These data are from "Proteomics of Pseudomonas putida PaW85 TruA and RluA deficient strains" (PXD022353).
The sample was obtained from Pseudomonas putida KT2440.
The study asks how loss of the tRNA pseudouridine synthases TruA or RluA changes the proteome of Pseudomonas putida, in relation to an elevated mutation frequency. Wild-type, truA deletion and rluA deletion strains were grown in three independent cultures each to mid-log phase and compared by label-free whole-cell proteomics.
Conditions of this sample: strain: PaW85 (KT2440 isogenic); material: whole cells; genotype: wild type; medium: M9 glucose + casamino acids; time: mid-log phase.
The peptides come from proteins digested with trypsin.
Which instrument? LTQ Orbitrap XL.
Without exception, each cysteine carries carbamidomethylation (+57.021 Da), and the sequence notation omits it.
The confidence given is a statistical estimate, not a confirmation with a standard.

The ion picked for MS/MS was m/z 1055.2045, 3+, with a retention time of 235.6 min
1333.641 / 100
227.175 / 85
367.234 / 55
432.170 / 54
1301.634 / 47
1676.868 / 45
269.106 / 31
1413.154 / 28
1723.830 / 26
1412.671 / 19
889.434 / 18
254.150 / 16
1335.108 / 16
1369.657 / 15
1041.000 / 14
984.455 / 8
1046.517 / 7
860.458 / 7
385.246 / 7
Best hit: LLLSAPDM[Oxidation]LLLDEPTNHLDADSVAWLER
Posterior probability: 90%
Molecular formula: C140H223N35O46S | Monoisotopic mass: 3162.5907 Da | Matched intensity: 53% | Cleavages seen: 8 of 27 | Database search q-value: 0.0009 | Measured neutral mass: 3162.592 Da | Residues the ladder does not order: S4-A5, P6-L10, D12-E13, P14-D19, A20-D21, S22-R28
Annotated peaks:
227.175  b2
385.246  internal-LLSA
860.458  y7
984.455  y17 2+
1041.000  y18 2+
1046.517  y9
1301.634  y23-CH4SO 2+
1333.641  y23 2+
1412.671  y25 2+
1723.830  y15